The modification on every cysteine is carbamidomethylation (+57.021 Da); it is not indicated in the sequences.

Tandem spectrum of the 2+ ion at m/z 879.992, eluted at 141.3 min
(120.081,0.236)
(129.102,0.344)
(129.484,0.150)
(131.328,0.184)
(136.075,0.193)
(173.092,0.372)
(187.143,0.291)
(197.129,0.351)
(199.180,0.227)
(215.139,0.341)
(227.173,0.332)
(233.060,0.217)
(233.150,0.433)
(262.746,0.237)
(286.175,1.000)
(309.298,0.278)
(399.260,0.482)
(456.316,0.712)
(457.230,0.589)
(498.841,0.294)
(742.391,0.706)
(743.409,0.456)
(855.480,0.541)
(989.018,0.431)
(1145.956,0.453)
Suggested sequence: TAIIIDDIIDTAGTITL (0.90)
Modifications: none | Theoretical neutral mass: 1757.9662 Da | Matched intensity: 45% | Bonds covered: 6 of 16 | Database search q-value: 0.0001 | Organism: Staphylococcus aureus | Measured neutral mass: 1757.969 Da | Specificity: one end was not made by the enzyme
Peak annotations:
- 233.150: y2 +TL
- 173.092: b2 +TA
- 286.175: b3 +I
- 399.260: b4 +I
- 742.391: b7 +IDD
- 855.480: b8 +I
- 215.139: y2-18
- 457.230: internal IIDD

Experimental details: Organism of origin: Staphylococcus aureus. The peptides result from digestion with trypsin. Mass spectrometer used: Orbitrap Fusion Lumos.